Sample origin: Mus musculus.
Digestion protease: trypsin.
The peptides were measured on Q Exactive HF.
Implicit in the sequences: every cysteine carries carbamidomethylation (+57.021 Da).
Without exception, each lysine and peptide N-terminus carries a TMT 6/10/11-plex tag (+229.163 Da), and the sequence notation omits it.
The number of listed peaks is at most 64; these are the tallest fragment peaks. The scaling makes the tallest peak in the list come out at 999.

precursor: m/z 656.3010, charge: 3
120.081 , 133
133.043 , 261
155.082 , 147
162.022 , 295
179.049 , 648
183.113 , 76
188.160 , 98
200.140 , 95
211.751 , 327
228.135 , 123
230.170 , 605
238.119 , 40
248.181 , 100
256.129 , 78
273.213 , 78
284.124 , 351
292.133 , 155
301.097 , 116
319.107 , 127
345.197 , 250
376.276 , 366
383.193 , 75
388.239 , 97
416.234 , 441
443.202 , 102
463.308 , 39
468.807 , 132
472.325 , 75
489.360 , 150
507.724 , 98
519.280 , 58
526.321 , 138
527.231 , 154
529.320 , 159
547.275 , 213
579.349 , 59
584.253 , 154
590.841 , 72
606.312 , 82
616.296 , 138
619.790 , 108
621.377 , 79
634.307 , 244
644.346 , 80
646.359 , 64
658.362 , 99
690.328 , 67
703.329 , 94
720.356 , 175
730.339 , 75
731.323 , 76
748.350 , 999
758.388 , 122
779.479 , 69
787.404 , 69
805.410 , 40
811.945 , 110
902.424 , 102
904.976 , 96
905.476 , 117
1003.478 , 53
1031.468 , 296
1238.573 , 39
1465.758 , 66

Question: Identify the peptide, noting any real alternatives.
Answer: {"GEMSNPGEVCSALNLC": "99%"}

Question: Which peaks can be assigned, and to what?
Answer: 179.049 [y1 +C], 292.133 [y2 +L], 416.234 [b2 +GE], 547.275 [b3 +M], 634.307 [b4 +S], 748.350 [b5 +N], 902.424 [b7 +PG], 1031.468 [b8 +E], 616.296 [b4-H2O], 730.339 [b5-H2O], 731.323 [b5-NH3], 388.239 [a2], 519.280 [a3], 606.312 [a4], 720.356 [a5], 1003.478 [a8], 284.124 [internal PGE], 301.097 [internal CSA-H2O], 319.107 [internal CSA], 383.193 [internal PGEV], 133.043 [Imm-C(cam)], 230.170 [cleaved tag]

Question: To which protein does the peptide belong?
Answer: Prosaposin (Psap, Q61207), residues 123 to 138.

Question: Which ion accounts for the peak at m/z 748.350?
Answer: The peak at m/z 748.350 comes from b5, that is, the first 5 residues (GEMSN), charge 1+.

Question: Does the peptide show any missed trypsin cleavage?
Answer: The peptide contains none.